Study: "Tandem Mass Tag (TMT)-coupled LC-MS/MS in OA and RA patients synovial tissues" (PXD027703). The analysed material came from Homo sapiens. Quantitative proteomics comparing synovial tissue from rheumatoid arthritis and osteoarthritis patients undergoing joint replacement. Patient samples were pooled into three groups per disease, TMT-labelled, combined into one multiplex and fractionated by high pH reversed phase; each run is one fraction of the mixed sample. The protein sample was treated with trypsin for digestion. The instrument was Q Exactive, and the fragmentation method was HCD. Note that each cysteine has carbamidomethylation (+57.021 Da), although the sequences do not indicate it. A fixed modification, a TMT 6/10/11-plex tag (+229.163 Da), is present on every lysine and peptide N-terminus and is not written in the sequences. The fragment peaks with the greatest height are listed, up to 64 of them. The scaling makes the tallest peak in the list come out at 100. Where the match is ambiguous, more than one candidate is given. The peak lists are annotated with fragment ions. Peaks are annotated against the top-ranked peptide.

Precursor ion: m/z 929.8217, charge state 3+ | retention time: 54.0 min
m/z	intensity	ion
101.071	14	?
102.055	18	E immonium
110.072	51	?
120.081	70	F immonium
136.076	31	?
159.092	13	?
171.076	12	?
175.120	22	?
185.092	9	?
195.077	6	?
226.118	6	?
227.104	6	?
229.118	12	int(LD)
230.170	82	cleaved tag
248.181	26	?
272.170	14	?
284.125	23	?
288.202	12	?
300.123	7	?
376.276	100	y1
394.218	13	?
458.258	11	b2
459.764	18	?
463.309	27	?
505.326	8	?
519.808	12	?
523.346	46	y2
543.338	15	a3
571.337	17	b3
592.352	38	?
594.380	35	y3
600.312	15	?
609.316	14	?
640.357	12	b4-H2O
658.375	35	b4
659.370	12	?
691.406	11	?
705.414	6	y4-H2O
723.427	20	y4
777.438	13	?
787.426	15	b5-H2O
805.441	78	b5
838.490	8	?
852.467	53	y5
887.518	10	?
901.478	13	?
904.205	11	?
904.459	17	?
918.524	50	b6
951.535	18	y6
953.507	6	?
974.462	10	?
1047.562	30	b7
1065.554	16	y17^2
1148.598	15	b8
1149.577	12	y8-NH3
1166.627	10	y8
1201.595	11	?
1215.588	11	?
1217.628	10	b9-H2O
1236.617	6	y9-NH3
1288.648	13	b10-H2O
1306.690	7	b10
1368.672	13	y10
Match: NNLSFIETSALDSTNVEEAFK
Reliability: high, 99%
Formula: C117[13C]8H197N27[15N]2O42; Monoisotopic mass: 2786.4380 Da; Mass error: +1.9 ppm; Explained intensity: 61%; Cleavages seen: 16 of 20; Organism: Homo sapiens; Observed mass: 2786.443 Da; Residues the ladder does not order: N1-N2, S9-A10, D12-S13, T14-N15